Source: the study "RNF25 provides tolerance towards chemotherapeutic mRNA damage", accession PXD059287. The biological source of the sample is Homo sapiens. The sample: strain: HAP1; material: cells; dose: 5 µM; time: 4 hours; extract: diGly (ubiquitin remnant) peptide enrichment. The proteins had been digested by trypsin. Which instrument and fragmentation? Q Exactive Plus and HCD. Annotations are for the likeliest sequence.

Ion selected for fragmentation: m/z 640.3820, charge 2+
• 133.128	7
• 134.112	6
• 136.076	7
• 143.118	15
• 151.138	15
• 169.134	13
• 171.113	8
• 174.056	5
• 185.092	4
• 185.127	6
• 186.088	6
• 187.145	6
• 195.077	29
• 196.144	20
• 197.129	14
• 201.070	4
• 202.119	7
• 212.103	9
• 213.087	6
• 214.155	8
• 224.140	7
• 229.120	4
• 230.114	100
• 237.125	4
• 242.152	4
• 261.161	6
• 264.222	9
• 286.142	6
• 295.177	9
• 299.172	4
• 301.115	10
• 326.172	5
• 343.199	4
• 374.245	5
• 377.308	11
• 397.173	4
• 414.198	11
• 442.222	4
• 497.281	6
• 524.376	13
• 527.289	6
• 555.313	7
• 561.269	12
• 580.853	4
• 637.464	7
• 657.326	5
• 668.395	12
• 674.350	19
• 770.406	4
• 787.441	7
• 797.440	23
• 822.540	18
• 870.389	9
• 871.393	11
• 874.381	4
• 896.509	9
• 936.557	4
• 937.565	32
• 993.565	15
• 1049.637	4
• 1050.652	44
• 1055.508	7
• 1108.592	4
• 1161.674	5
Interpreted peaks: b2 230.114, y9 1050.652, y8 937.565, y7 822.540, y1 151.138, y4 524.376, int QIDG 414.198, y3 377.308, int DGQ 301.115, y2 264.222, b2-H2O 212.103, int QI-CO 214.155, a2 202.119, y1-H2O 133.128, y5 637.464, int LF 261.161, b2-NH3 213.087, y1-NH3 134.112, int GQ 186.088, int IDG 286.142, b3-NH3 326.172, int LFL 374.245, y10-NH3 1161.674, y10-H2O^2 580.853, int GQL 299.172, b3 343.199, int QI 242.152, int ID 229.120
First choice: TQIDGQLFLIK(+4)
Est. probability: 99%
Bond coverage: 8 of 10
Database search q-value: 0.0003
From protein: Conserved oligomeric Golgi complex subunit 3 (COG3, Q96JB2)
Position in protein: 604-614
Protein's organism: Homo sapiens
Neutral mass: 1278.749 Da